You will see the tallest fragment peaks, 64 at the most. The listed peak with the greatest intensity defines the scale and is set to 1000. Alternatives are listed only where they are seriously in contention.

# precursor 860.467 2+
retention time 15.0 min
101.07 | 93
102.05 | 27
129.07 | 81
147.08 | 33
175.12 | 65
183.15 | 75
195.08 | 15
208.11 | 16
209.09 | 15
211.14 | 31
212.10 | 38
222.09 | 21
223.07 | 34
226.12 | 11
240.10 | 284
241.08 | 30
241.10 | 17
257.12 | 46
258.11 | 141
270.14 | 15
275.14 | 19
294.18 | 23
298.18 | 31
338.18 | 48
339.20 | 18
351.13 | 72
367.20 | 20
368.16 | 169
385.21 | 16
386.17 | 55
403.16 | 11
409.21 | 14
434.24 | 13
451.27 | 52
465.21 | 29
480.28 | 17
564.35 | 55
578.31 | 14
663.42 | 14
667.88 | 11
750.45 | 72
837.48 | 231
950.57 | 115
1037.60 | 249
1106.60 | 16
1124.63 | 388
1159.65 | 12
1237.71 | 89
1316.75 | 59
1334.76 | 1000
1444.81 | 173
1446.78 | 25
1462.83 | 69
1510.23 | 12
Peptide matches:
  EQQPLSSLSSVLLYR [very high, 99%]
Modified residues: none
Chemical formula: C76H126N20O25
Share of listed intensity explained: 87%
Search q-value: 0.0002
Stretches of unproven order: E1-Q2
Peak identities:
101.07 | 93 (Q immonium)
102.05 | 27 (a_1)
129.07 | 81 (?)
147.08 | 33 (?)
175.12 | 65 (y_1)
183.15 | 75 (internal PL-CO)
195.08 | 15 (?)
208.11 | 16 (?)
209.09 | 15 (?)
211.14 | 31 (internal PL)
212.10 | 38 (?)
222.09 | 21 (?)
223.07 | 34 (?)
226.12 | 11 (internal QP)
240.10 | 284 (b_2-H2O)
241.08 | 30 (b_2-NH3)
241.10 | 17 (?)
257.12 | 46 (internal QQ)
258.11 | 141 (b_2)
270.14 | 15 (?)
275.14 | 19 (?)
294.18 | 23 (?)
298.18 | 31 (internal PLS)
338.18 | 48 (y_2)
339.20 | 18 (?)
351.13 | 72 (?)
367.20 | 20 (?)
368.16 | 169 (b_3-H2O)
385.21 | 16 (internal PLSS)
386.17 | 55 (b_3)
403.16 | 11 (?)
409.21 | 14 (?)
434.24 | 13 (y_3-NH3)
451.27 | 52 (y_3)
465.21 | 29 (b_4-H2O)
480.28 | 17 (?)
564.35 | 55 (y_4)
578.31 | 14 (?)
663.42 | 14 (y_5)
667.88 | 11 (?)
750.45 | 72 (y_6)
837.48 | 231 (y_7)
950.57 | 115 (y_8)
1037.60 | 249 (y_9)
1106.60 | 16 (?)
1124.63 | 388 (y_10)
1159.65 | 12 (?)
1237.71 | 89 (y_11)
1316.75 | 59 (y_12-H2O)
1334.76 | 1000 (y_12)
1444.81 | 173 (y_13-H2O)
1446.78 | 25 (?)
1462.83 | 69 (y_13)
1510.23 | 12 (?)

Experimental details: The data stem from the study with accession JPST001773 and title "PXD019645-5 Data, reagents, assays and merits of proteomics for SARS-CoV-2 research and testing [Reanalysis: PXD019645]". Cleavage enzyme: trypsin. Acquisition instrument: Orbitrap Fusion Lumos.